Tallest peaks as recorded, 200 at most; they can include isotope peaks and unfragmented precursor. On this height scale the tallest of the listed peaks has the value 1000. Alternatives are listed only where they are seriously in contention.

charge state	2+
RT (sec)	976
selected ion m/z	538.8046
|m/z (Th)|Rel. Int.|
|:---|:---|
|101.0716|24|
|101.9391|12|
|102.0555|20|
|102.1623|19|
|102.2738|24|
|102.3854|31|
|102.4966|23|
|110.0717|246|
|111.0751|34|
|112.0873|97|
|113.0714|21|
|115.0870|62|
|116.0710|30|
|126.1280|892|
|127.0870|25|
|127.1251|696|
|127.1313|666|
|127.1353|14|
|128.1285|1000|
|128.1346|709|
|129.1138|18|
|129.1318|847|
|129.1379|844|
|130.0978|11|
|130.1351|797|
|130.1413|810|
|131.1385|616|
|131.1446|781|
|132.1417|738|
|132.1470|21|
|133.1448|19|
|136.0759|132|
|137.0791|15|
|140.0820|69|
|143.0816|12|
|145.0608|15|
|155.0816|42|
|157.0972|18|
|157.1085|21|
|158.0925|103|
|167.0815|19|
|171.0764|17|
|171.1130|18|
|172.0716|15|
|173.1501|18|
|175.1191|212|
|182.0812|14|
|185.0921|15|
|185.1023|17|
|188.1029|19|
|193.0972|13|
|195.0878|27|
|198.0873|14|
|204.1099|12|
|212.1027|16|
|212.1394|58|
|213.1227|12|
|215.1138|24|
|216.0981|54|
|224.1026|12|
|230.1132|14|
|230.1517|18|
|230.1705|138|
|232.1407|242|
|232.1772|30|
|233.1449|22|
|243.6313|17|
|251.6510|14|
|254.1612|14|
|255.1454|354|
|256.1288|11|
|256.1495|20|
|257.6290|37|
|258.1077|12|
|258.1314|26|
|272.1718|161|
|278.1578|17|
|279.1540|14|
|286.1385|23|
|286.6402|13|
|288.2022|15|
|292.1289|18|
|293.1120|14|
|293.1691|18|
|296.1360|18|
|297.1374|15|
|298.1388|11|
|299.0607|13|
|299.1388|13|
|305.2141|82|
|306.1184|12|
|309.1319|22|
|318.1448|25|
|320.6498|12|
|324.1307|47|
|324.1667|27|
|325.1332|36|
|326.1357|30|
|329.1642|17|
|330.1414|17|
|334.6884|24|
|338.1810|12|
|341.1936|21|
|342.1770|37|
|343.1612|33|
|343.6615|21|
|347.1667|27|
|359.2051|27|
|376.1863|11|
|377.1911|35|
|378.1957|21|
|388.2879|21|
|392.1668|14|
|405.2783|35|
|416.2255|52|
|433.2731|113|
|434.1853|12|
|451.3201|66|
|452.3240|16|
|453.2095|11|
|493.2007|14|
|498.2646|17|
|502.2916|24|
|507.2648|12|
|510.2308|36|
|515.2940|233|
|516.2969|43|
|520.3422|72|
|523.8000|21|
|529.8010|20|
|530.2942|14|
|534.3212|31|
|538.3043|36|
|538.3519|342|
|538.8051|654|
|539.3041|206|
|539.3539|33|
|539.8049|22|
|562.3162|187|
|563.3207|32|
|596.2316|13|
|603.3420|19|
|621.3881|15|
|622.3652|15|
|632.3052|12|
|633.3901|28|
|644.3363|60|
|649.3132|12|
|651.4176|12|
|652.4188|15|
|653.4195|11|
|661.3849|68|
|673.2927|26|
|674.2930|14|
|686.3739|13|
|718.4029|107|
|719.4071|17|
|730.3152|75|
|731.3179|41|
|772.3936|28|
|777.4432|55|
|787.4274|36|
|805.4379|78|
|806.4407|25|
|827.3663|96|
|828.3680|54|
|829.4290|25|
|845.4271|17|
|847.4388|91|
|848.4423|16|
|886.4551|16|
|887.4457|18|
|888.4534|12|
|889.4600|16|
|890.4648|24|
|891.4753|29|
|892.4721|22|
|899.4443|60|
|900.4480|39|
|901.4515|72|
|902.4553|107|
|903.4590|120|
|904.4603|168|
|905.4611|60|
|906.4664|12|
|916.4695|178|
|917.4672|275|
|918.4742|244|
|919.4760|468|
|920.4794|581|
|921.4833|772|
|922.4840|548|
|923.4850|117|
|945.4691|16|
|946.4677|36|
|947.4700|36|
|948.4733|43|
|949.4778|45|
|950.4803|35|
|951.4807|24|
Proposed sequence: [TMTpro]-QEVGSPR
Reliability: confident, 99%
PTMs: a TMTpro tag on the N-terminus
Molecular formula: C39[13C]7H78N12[15N]2O15
Theoretical neutral mass: 1075.5947 Da
Precursor mass error: -0.0 ppm
Cleavages seen: 6 of 6
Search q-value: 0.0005
Measured neutral mass: 1075.595 Da
Order taken from the database: none
Matched peaks: immonium Q (101.0716), immonium E (102.0555), immonium R-NH3 (112.0873), reporter ion (126.1280), reporter ion (127.1251), reporter ion (127.1313), reporter ion (127.1353), reporter ion (128.1285), reporter ion (128.1346), immonium R (129.1138), reporter ion (129.1318), reporter ion (129.1379), reporter ion (130.1351), reporter ion (130.1413), reporter ion (131.1385), reporter ion (131.1446), reporter ion (132.1417), reporter ion (132.1470), reporter ion (133.1448), y1-H2O (157.1085), y1-NH3 (158.0925), y1 (175.1191), y2-H2O (254.1612), y2-NH3 (255.1454), y2-NH3 iso1 (256.1495), y2 (272.1718), internal-EVG (286.1385), tag ion (305.2141), y3-H2O (341.1936), y3-NH3 (342.1770), y3 (359.2051), a1 (405.2783), y4 (416.2255), b1 (433.2731), y5-NH3 (498.2646), y5 (515.2940), y5 iso1 (516.2969), parent-H2O++ (529.8010), parent-NH3++ (530.2942), a2 (534.3212), parent++ (538.8051), parent++ iso1 (539.3041), parent++ iso2 (539.8049), b2 (562.3162), b2 iso1 (563.3207), a3 (633.3901), y6 (644.3363), b3 (661.3849), b4 (718.4029), b4 iso1 (719.4071), a5 (777.4432), b5-H2O (787.4274), b5 (805.4379), b5 iso1 (806.4407)

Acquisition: The sample under study is from Arabidopsis thaliana. Conditions of this sample: material: seedlings; medium: MS solid medium. The protein sample was treated with trypsin for digestion. MS2 spectra: HCD, acquired on Q Exactive HF.